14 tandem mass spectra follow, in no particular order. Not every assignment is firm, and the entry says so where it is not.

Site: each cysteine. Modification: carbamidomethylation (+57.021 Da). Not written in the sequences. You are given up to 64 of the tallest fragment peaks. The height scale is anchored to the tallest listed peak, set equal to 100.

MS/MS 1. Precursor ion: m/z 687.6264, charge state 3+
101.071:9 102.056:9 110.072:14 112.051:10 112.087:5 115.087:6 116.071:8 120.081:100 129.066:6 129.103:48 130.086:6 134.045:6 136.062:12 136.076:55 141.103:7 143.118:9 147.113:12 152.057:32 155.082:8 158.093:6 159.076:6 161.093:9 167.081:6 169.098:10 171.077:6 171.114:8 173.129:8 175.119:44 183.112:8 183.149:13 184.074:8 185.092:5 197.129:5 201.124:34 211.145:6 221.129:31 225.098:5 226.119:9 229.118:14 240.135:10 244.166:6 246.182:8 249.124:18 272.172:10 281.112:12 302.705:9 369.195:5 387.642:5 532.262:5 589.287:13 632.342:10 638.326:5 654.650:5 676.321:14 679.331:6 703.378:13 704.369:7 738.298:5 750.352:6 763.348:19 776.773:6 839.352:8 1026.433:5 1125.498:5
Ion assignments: y1 +R = 175.119, y3 +GH = 369.195, y4 +Y = 532.262, y5 +G = 589.287, y6 +S = 676.321, y7 +S = 763.348, y1-NH3 = 158.093, b3-H3PO4 = 184.074, b9-H3PO4 = 750.352, immonium H = 110.072, immonium R-NH3 = 112.087, immonium Y = 136.076
Putative peptide: GGS[Phospho]SASHLAATGGYSSGYGHR via the M+1 peak
Match confidence: 30%
Other possibilities: GGSSAS[Phospho]HLAATGGYSSGYGHR via the M+1 peak (25%); GGSS[Phospho]ASHLAATGGYSSGYGHR via the M+1 peak (25%); GGSSASHLAAT[Phospho]GGYSSGYGHR via the M+1 peak (10%)

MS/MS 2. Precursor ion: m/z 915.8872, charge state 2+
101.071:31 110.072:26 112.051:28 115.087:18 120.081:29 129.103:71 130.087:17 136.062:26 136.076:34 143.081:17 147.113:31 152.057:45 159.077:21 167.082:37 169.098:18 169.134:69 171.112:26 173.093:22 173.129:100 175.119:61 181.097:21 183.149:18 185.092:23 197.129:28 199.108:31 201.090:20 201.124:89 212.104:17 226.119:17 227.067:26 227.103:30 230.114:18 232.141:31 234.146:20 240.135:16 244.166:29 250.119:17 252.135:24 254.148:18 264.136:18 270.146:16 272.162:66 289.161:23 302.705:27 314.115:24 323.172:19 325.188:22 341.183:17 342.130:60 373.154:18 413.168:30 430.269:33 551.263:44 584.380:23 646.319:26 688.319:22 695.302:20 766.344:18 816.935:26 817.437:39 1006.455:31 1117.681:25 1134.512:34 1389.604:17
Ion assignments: y1 +R = 175.119, y5 = 551.263, y6 +H = 688.319, y10 = 1006.455, y12 +GA = 1134.512, b2 +SI = 201.124, b3 +A = 272.162, y15-H3PO4 = 1389.604, y15-H3PO4^2 = 695.302, y17-H3PO4^2 = 766.344, b3-H2O = 254.148, b4-H2O = 325.188, a2 = 173.129, a3 = 244.166, immonium H = 110.072, immonium F = 120.081
Putative peptide: SIAAAS[Phospho]DGAGGGFHGTMSR via the M+1 peak
Match confidence: 90%

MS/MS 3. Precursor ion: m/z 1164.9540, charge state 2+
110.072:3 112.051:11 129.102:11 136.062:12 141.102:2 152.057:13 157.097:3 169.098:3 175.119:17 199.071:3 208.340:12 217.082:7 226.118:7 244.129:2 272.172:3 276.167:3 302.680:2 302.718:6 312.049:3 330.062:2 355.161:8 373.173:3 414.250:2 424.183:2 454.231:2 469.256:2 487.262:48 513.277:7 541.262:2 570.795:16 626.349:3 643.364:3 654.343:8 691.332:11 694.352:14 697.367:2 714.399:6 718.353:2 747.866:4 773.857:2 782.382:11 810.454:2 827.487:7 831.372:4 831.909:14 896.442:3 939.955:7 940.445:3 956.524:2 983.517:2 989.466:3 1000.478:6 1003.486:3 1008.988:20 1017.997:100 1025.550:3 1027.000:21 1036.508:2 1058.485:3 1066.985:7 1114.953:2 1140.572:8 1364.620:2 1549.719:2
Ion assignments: y1 +R = 175.119, y2 +T = 276.167, y4 +PN = 487.262, y5 +R = 643.364, y6 +A = 714.399, y7 +L = 827.487, y8 +E = 956.524, b2 +GV = 157.097, b3 +S = 244.129, b4 +E = 373.173, y4-H2O = 469.256, y6-NH3 = 697.367, y7-NH3 = 810.454, y9-H3PO4 = 1025.550, y10-H3PO4 = 1140.572, y10-H3PO4^2 = 570.795, b3-H2O = 226.118, b4-H2O = 355.161, b5-H2O = 454.231, b6-H3PO4 = 541.262, b7-H3PO4 = 654.343, a2 = 129.102
Putative peptide: GVSEVS[Phospho]IGS[Phospho]DDS[Phospho]ELARPNTR
Match confidence: 90%

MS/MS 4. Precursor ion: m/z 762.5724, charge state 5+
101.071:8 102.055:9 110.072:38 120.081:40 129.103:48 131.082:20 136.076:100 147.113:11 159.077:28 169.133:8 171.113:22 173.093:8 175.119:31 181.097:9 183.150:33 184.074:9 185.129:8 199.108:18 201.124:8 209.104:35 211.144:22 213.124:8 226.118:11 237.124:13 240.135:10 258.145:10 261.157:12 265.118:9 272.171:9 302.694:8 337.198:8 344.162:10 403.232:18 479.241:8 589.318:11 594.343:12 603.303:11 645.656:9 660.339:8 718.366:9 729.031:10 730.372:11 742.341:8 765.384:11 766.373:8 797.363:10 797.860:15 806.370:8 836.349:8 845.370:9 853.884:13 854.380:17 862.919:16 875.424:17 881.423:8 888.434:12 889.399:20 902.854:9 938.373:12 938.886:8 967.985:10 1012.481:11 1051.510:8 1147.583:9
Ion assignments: y1 +K = 147.113, y2 +N = 261.157, y2^2 = 131.082, y6 = 718.366, y20^2 = 1147.583, y20^3 = 765.384, b2 +SA = 159.077, b3 +V = 258.145, b8 = 888.434, b9 +Y = 1051.510, y1-H2O = 129.103, b3-H2O = 240.135, b6-H3PO4 = 594.343, b14-NH3^2 = 797.363, immonium E = 102.055, immonium Y = 136.076, b14-NH3^2 isotope = 797.860
Putative peptide: SAVPRT[Phospho]PVYPTYTPPVRPAVTESYDTYEAEKNK via the M+2 peak
Match confidence: 85%
Other possibilities: another sequence or form (15%)

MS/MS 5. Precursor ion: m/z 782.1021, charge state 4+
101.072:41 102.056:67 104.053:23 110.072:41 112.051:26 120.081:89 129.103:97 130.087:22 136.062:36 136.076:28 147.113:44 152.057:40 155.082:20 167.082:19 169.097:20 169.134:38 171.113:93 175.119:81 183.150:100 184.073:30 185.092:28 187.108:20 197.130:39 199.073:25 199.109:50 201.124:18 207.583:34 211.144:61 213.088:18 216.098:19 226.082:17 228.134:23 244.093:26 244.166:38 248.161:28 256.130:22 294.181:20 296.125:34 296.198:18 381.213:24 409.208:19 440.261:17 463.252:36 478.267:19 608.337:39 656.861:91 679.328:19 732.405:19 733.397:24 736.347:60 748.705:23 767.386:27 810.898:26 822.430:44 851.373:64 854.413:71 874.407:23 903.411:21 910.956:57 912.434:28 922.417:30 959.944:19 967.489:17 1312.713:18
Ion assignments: y1 +K = 147.113, y2 +T = 248.161, y4 +SQ = 463.252, y6 +SE = 679.328, y7 +G = 736.347, y8 +D = 851.373, y9 +A = 922.417, b2 +VP = 197.130, b4 +SR = 440.261, y1-H2O = 129.103, y1-NH3 = 130.087, b17-H3PO4^2 = 874.407, a2 = 169.134, ADG internal = 244.093, immonium Q = 101.072, immonium E = 102.056, immonium M = 104.053, immonium H = 110.072
Putative peptide: VPSRVPS[Phospho]SVGEEGDHTMINEADGSESQTK via the M+2 peak
Match confidence: 50%
Other possibilities: VPSRVPSS[Phospho]VGEEGDHTMINEADGSESQTK via the M+2 peak (30%); VPS[Phospho]RVPSSVGEEGDHTMINEADGSESQTK via the M+2 peak (5%); another sequence or form (15%)

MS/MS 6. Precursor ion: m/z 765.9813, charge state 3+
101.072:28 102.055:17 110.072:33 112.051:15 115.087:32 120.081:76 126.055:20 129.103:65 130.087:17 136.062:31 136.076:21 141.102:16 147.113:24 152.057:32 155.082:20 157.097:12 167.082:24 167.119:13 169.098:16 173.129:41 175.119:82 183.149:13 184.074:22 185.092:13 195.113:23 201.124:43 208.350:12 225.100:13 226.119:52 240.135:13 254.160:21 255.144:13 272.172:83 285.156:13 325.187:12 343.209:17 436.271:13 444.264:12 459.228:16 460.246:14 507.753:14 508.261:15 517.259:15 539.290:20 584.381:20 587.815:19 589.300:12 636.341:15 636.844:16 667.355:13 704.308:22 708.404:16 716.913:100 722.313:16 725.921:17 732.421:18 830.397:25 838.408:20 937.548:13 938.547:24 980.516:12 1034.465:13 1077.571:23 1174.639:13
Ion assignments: y1 +R = 175.119, y3^2 +VD = 195.113, y4 +A = 460.246, y5 +E = 589.300, y6 +D = 704.308, b2 +HS = 225.100, b7 = 722.313, y9-H3PO4 = 1034.465, immonium Q = 101.072, immonium E = 102.055, immonium H = 110.072, immonium F = 120.081
Putative peptide: HSHSTTAPQTDFS[Phospho]NDEAVDR via the M+1 peak
Match confidence: 55%
Other possibilities: HSHSTTAPQT[Phospho]DFSNDEAVDR via the M+1 peak (5%); another sequence or form (40%)

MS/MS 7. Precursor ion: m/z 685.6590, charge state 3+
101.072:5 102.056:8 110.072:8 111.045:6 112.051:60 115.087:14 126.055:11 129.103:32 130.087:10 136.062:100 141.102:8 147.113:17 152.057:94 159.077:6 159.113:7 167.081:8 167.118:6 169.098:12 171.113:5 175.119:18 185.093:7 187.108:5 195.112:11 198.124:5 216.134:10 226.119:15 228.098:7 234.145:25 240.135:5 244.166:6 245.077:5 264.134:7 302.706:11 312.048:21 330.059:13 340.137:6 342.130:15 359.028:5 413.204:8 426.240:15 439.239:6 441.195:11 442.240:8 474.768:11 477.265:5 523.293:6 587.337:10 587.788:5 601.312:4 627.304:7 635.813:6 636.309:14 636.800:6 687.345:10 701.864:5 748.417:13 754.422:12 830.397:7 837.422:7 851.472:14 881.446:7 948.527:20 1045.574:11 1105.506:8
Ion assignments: y1 +R = 175.119, y8 = 754.422, y9 +P = 851.472, y9^2 = 426.240, y10 +P = 948.527, y10^2 = 474.768, y11 +P = 1045.574, y11^2 = 523.293, immonium Q = 101.072, immonium E = 102.056
Putative peptide: S[Phospho]SSKEQANPPPPPAAATAPR via the M+1 peak
Match confidence: 30%
Other possibilities: S[Phospho]SSKEQAN[Deamidated]PPPPPAAATAPR (15%); SS[Phospho]SKEQANPPPPPAAATAPR via the M+1 peak (10%); SSS[Phospho]KEQANPPPPPAAATAPR via the M+1 peak (10%); another sequence or form (35%)

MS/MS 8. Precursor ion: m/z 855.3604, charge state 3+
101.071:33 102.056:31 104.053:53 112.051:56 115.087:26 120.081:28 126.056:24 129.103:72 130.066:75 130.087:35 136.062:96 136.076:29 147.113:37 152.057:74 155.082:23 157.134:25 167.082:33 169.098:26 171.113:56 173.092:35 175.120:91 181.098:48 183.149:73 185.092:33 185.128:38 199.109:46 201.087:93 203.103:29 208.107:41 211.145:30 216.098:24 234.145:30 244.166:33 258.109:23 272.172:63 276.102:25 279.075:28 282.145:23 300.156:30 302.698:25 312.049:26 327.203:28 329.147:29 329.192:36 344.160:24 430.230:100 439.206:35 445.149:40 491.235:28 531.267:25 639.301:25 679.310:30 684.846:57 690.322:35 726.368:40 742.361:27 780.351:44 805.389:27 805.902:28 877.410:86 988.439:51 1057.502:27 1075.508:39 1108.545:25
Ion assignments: y1 +K = 147.113, y2 +P = 244.166, y4 +SC = 491.235, y6 +ST = 679.310, y7 +T = 780.351, y8 +P = 877.410, y8^2 = 439.206, y10 +PT = 1075.508, b2 +QE = 258.109, b3 +A = 329.147, y1-H2O = 129.103, y1-NH3 = 130.087, y10-H2O = 1057.502, y13-H3PO4^2 = 684.846, a1 = 101.071, TPT-H2O internal = 282.145, TPT internal = 300.156, immonium E = 102.056, immonium M = 104.053
Putative peptide: QEAPS[Phospho]PTSSMT[Phospho]PLPTPTSTSCPK via the M+2 peak
Match confidence: 60%
Other possibilities: QEAPSPTS[Phospho]SMT[Phospho]PLPTPTSTSCPK via the M+2 peak (10%); QEAPSPT[Phospho]SSMT[Phospho]PLPTPTSTSCPK via the M+2 peak (10%); QEAPSPTSS[Phospho]MT[Phospho]PLPTPTSTSCPK via the M+2 peak (5%); another sequence or form (15%)

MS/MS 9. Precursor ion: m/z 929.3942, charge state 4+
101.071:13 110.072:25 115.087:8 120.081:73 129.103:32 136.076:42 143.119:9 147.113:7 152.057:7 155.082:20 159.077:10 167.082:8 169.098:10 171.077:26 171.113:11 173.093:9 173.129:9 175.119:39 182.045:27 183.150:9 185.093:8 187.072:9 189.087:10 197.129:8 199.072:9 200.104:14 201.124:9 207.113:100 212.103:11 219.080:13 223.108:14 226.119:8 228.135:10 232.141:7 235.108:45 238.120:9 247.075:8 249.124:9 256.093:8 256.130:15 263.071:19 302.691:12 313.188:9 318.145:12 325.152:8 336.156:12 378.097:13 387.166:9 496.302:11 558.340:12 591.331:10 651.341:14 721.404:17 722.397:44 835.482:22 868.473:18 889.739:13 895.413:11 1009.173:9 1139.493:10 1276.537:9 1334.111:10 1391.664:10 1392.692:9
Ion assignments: y1 +R = 175.119, y4 +IAH = 496.302, y6 +PE = 722.397, y7 +I = 835.482, b2 +DM[Oxidation] = 263.071, b3 +D = 378.097, y13-H3PO4 = 1391.664, y27-H3PO4^2 = 1334.111, b2-CH4SO = 199.072, immonium Q = 101.071, immonium H = 110.072
Putative peptide: DM[Oxidation]DSATAAGLPGTSSGEQSGGGHHPGSMS[Phospho]DIPEIAHR via the M+1 peak
Match confidence: 20%
Other possibilities: DM[Oxidation]DSATAAGLPGTSSGEQSGGGHHPGS[Phospho]MSDIPEIAHR via the M+1 peak (10%); DM[Oxidation]DSATAAGLPGTSSGEQS[Phospho]GGGHHPGSMSDIPEIAHR via the M+1 peak (5%); DM[Oxidation]DSATAAGLPGTS[Phospho]SGEQSGGGHHPGSMSDIPEIAHR via the M+1 peak (5%); another sequence or form (60%)

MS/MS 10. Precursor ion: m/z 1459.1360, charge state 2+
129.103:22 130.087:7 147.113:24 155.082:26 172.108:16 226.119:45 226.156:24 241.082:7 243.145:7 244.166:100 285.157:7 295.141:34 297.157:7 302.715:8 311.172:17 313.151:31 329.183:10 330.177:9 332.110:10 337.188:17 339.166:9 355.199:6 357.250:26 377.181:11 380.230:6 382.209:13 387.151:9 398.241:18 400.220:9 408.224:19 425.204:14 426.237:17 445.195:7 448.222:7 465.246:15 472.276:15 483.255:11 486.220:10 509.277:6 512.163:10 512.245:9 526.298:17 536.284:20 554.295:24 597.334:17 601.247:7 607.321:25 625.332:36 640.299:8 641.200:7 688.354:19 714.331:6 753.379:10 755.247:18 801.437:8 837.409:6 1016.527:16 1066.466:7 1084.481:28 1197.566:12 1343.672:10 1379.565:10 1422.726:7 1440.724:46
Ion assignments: y1 +K = 147.113, y2 +P = 244.166, y3 +L = 357.250, y4 +D = 472.276, y6 +SE = 688.354, y7 +L = 801.437, y9 +SQ = 1016.527, y12 +PTE = 1343.672, y13 +P = 1440.724, b2 +PG = 155.082, b3 +A = 226.119, b4 +S = 313.151, b5 +L = 426.237, b6 +G = 483.255, b7 +A = 554.295, b8 +A = 625.332, b10 +PD = 837.409, y1-H2O = 129.103, y1-NH3 = 130.087, y2-H2O = 226.156, y13-H2O = 1422.726, b4-H2O = 295.141, b5-H2O = 408.224, b6-H2O = 465.246, b7-H2O = 536.284, b8-H2O = 607.321, b15-H3PO4 = 1379.565, a4 = 285.157, a5 = 398.241, a7 = 526.298, a8 = 597.334, GAAP internal = 297.157, SQL-H2O internal = 311.172, SQL internal = 329.183, SED internal = 332.110, PPTE internal = 425.204, LSED internal = 445.195, PPTESQ internal = 640.299
Putative peptide: PGASLGAAPDS[Phospho]DDENPPTESQLSEDLPK
Match confidence: 99%

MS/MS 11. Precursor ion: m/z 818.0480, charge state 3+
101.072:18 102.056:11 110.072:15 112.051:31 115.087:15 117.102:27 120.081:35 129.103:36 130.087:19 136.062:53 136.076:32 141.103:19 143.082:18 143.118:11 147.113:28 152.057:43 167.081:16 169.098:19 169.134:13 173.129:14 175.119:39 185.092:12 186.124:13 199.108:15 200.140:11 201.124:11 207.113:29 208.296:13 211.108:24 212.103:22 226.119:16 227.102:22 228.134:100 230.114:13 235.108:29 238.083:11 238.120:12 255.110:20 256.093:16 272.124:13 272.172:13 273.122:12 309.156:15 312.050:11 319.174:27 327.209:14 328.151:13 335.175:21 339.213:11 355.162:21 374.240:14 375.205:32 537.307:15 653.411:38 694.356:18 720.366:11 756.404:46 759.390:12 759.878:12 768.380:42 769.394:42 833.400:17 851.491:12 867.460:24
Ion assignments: none made
Putative peptide: unknown

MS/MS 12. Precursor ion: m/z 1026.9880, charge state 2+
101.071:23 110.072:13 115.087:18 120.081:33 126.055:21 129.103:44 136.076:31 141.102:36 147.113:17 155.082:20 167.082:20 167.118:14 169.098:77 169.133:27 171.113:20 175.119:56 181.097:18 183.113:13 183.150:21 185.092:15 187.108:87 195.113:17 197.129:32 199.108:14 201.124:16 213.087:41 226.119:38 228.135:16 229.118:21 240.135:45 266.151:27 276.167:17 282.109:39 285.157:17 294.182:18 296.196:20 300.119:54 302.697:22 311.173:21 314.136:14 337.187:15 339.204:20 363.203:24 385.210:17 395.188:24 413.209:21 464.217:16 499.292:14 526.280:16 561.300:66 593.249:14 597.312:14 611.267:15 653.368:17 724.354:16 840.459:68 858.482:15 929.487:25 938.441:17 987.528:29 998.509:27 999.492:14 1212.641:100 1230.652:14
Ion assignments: y1 +R = 175.119, y2 +T = 276.167, y3 +S = 363.203, y5 +PT = 561.300, y8 +PIS[Phospho] = 938.441, b2 +LD = 229.118, y8-H3PO4 = 840.459, y9-H3PO4 = 987.528, y12-H3PO4 = 1212.641, b6-H2O = 611.267, b7-H2O = 724.354, a2 = 201.124, PGA internal = 226.119, PDS-H2O internal = 282.109, PDS internal = 300.119, DTP internal = 314.136, LPGA internal = 339.204, immonium F = 120.081
Putative peptide: LDTPDSLPGAFPIS[Phospho]PTSTR via the M+1 peak
Match confidence: 90%

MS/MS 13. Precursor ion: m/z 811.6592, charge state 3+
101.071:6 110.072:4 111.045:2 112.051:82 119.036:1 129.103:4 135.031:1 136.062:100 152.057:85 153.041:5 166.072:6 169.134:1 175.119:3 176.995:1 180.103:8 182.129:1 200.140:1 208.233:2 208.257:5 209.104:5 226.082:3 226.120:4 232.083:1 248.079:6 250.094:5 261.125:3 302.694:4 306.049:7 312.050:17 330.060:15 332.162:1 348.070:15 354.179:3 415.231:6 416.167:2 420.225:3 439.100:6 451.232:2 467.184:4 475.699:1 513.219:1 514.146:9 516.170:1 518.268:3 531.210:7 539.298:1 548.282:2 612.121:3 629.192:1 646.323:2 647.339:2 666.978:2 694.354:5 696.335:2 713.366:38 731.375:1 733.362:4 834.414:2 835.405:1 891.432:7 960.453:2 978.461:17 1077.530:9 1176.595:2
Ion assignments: y1 +R = 175.119, y5 = 518.268, y6 +Q = 646.323, y7 +S = 733.362, y8 +T = 834.414, y9 +G = 891.432, y10 +S = 978.461, y11 +V = 1077.530, y12 +V = 1176.595, b2 +HA = 209.104, b10^2 = 629.192, y10-H2O = 960.453, b5-H3PO4 = 612.121, b9-H3PO4^2 = 516.170, immonium Q = 101.071, immonium H = 110.072
Putative peptide: HAS[Phospho]S[Phospho]S[Phospho]PPPQQVVSGTSQSQAGR
Match confidence: 85%
Other possibilities: another sequence or form (15%)

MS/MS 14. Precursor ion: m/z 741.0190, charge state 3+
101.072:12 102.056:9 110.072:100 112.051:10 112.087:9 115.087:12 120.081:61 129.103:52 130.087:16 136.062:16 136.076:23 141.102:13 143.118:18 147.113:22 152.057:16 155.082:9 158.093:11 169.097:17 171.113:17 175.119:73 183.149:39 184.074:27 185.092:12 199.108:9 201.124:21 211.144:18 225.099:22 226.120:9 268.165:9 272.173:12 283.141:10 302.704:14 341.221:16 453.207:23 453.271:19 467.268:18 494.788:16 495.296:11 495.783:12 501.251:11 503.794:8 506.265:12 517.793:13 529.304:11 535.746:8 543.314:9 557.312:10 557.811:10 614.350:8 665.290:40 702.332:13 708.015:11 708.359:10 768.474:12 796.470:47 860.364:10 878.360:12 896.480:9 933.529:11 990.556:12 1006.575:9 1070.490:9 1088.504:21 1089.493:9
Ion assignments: y1 +R = 175.119, y3 +YD = 453.207, y5 +PD = 665.290, b8 = 796.470, b9 +H = 933.529, b9^2 = 467.268, b10^2 +T = 517.793, y1-NH3 = 158.093, y8-H3PO4 = 878.360, y10-H3PO4 = 1088.504, b11-H2O^2 = 557.312, b11-NH3^2 = 557.811, b12-NH3^2 = 614.350, a8 = 768.474, PVA internal = 268.165, immonium H = 110.072, immonium R-NH3 = 112.087, immonium Y = 136.076
Putative peptide: TSLARPVAHTPLGSS[Phospho]PDYDR via the M+1 peak
Match confidence: 75%
Other possibilities: TSLARPVAHTPLGS[Phospho]SPDYDR via the M+1 peak (15%)

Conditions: Taxonomy: Neurospora crassa. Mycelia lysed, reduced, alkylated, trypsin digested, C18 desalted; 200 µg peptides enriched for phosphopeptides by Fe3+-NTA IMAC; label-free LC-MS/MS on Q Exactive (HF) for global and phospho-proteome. The protein sample was treated with trypsin for digestion.